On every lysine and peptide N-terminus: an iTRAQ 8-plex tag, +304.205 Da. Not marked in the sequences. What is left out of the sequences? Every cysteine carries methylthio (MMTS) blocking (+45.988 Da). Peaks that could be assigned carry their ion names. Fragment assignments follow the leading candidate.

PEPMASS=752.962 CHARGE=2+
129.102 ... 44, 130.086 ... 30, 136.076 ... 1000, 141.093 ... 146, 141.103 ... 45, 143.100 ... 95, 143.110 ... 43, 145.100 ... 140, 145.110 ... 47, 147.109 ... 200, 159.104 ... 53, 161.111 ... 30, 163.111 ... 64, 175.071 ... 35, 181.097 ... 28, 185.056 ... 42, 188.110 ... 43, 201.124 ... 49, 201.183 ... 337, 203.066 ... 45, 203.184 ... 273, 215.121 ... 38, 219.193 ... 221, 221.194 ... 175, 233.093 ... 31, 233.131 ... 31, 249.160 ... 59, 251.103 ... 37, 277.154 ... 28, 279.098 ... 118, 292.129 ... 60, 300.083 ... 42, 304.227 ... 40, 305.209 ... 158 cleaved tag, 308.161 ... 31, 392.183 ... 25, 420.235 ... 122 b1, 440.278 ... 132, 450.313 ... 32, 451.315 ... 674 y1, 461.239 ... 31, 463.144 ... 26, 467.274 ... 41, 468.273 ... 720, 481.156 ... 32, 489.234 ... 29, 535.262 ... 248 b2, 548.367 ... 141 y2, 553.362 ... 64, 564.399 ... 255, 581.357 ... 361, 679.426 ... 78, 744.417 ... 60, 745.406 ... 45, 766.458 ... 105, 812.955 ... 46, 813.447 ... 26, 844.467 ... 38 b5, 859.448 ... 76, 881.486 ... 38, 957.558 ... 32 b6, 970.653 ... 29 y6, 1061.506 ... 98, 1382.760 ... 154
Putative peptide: DDPIVLPK
How sure: 0.98
Next best: nothing close
Calculated mass: 1503.9122 Da; Measured neutral mass: 1503.909 Da; Order taken from the database: P3-V5

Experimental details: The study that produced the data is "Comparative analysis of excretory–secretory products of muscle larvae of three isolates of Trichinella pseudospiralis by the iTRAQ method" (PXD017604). The sample was obtained from Trichinella pseudospiralis. The sample: material: excretory-secretory products of muscle larvae; time: muscle larva stage; isolates mixed: USA, Australia, Russia (2 channels each). Protease for the digest: trypsin. MS/MS acquired on Q Exactive.